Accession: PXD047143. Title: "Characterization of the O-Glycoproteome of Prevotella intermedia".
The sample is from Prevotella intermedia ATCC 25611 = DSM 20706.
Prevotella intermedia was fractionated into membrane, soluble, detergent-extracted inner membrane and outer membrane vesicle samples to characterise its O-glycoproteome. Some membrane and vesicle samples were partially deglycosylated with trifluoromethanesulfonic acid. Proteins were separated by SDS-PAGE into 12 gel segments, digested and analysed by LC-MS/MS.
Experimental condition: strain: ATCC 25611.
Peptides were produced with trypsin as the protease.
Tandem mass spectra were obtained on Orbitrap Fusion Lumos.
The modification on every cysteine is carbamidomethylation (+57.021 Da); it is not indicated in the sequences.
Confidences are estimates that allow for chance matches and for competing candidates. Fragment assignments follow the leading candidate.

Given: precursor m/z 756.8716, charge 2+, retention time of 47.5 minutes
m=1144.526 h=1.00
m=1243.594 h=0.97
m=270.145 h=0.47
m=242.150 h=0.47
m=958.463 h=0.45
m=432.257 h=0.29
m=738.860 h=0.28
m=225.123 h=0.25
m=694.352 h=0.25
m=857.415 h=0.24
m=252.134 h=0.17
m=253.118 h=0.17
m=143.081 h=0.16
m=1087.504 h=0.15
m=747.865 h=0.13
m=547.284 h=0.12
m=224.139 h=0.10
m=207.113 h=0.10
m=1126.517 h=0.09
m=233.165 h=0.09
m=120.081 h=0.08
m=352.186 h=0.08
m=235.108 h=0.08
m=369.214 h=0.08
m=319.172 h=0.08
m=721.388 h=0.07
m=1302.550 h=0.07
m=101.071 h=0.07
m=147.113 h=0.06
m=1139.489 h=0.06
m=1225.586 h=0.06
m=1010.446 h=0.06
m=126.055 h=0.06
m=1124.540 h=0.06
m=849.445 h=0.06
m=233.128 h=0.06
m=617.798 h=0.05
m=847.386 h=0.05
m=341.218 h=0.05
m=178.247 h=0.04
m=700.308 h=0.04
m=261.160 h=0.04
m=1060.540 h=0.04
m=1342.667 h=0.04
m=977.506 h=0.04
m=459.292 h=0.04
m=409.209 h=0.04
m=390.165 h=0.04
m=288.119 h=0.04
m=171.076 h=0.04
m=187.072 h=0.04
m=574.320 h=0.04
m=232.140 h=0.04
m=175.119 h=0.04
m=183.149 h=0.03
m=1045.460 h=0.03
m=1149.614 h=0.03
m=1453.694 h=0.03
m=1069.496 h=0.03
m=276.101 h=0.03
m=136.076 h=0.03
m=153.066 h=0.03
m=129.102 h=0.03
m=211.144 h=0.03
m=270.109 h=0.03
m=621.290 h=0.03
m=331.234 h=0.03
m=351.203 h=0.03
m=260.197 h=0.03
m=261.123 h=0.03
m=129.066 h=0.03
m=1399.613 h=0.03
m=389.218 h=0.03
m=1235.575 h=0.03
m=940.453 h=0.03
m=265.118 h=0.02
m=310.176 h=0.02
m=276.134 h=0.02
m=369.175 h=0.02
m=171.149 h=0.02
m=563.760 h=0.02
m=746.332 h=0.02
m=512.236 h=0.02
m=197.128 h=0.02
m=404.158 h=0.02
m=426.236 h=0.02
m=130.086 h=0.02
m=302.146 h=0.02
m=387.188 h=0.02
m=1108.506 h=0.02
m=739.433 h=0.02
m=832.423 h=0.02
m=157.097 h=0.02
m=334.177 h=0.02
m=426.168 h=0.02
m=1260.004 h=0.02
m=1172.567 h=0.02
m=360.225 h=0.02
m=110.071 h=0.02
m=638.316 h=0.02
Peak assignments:
y1 +R: 175.119
y2 +G: 232.140
y3 +S: 319.172
y4 +L: 432.257
y5 +D: 547.284
y6 +F: 694.352
y7 +Y: 857.415
y8 +T: 958.463
y9 +E: 1087.504
y10 +G: 1144.526
y11 +V: 1243.594
y12 +V: 1342.667
b1 +(+42.01)-Q: 171.076
b2 +V: 270.145
b3 +V: 369.214
b4 +G: 426.236
y3-NH3: 302.146
y8-H2O: 940.453
y9-H2O: 1069.496
y10-H2O: 1126.517
y10-H2O^2+: 563.760
y11-H2O: 1225.586
b2-H2O: 252.134
b2-NH3: 253.118
b3-H2O: 351.203
b3-NH3: 352.186
b4-NH3: 409.209
b6-H2O: 638.316
a1: 143.081
a2: 242.150
a3: 341.218
prec-H2O^2+: 747.865
internal-VG-CO: 129.102
internal-VG: 157.097
internal-GE: 187.072
internal-TY: 265.118
internal-GET-H2O: 270.109
internal-GET: 288.119
internal-VGET: 387.188
internal-YFD: 426.168
imm(Q): 101.071
imm(F): 120.081
imm(Y): 136.076
Shortlist: {"(+42.01)-QVVGETYFDLSGR": "45%", "other": "55%"}
Neutral mass: 1511.729 Da